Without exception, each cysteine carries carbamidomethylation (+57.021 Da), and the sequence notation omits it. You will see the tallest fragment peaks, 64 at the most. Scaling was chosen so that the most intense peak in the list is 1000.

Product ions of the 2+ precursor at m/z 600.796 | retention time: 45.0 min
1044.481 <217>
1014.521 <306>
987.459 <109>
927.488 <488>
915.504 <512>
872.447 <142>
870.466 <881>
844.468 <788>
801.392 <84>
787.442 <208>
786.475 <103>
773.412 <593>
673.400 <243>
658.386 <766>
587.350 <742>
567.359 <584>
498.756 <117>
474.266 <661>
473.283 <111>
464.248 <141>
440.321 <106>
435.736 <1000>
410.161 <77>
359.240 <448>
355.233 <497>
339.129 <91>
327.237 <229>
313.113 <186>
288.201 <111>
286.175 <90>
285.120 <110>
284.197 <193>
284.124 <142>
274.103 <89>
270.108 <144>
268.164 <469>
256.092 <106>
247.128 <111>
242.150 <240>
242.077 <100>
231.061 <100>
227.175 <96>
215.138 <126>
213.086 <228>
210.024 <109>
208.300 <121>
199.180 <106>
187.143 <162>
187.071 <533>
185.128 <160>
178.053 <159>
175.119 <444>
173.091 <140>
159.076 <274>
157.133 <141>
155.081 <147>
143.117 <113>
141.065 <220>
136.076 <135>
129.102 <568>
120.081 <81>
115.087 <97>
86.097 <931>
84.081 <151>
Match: ADSGPDALDALR
Assignment confidence: 99%
Mods: none | Calculated monoisotopic mass: 1199.5782 Da | Intensity explained: 55% | Backbone bonds with an ion: 10 of 11 | From protein: Thioredoxin reductase (RAM_07470, A0A9R0U6U9) | Location: 36-47 | Protein's organism: Amycolatopsis mediterranei | Precursor neutral mass: 1199.577 Da | Order taken from the database: A1-D2
Peaks accounted for: 435.736 -> y8^2, 86.097 -> imm. L/I, 870.466 -> y8, 658.386 -> y6, 587.350 -> y5, 474.266 -> y4, 773.412 -> y7, 187.071 -> b2, 927.488 -> y9, 359.240 -> y3, 175.119 -> y1, 1014.521 -> y10, 159.076 -> a2, 213.086 -> int PD, 313.113 -> b4-H2O, 185.128 -> int AL, 155.081 -> int GP, 270.108 -> int GPD, 284.124 -> int PDA, 464.248 -> y9^2, 157.133 -> int AL-CO, 498.756 -> y10-H2O^2, 288.201 -> y2, 256.092 -> b3-H2O, 274.103 -> b3
Looks chimeric with: ATLAGGYPPVVR (2+), giving 173.091 -> b2, 286.175 -> b3, 567.359 -> y5, 787.442 -> y7, 844.468 -> y8, 915.504 -> y9

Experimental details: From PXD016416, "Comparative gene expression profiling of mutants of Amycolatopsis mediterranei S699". The biological source of the sample is Amycolatopsis mediterranei S699. Sample details: material: cells. Proteolysis: trypsin. Run on Q Exactive.